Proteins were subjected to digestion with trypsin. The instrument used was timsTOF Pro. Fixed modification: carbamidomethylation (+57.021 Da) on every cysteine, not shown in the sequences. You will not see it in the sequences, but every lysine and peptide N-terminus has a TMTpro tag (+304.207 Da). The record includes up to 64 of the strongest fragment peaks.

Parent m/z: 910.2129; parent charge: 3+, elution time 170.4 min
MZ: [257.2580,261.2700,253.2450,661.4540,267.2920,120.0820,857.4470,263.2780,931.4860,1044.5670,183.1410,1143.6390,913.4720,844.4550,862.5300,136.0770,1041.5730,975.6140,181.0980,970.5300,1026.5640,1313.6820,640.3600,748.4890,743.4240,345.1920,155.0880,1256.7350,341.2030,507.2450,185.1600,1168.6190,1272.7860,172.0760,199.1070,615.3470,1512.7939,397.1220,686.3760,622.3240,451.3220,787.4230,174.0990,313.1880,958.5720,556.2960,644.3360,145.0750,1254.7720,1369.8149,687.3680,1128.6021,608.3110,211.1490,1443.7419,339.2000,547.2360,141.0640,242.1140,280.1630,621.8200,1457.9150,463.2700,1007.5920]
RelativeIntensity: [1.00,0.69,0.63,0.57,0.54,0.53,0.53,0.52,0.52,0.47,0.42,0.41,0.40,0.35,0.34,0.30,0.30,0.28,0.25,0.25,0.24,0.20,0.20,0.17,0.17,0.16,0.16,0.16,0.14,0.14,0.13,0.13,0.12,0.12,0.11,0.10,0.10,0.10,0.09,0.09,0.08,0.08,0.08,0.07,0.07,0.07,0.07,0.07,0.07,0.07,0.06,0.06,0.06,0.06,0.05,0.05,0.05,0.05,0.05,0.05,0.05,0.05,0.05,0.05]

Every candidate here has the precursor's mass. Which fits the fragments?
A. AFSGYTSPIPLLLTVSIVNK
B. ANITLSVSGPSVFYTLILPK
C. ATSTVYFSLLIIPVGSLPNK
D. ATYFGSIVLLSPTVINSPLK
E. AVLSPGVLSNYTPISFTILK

D.

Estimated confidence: very strong, 99%
Fragment annotation: imm F 120.0820, imm Y 136.0770, y1 451.3220, b3 640.3600, y3 661.4540, y4 748.4890, b4 787.4230, b5 844.4550, y5 862.5300, b6-H2O 913.4720, b6 931.4860, y6 975.6140, b7-H2O 1026.5640, b7 1044.5670, b8 1143.6390, y9-H2O 1254.7720, b9 1256.7350, y9 1272.7860, b10 1369.8149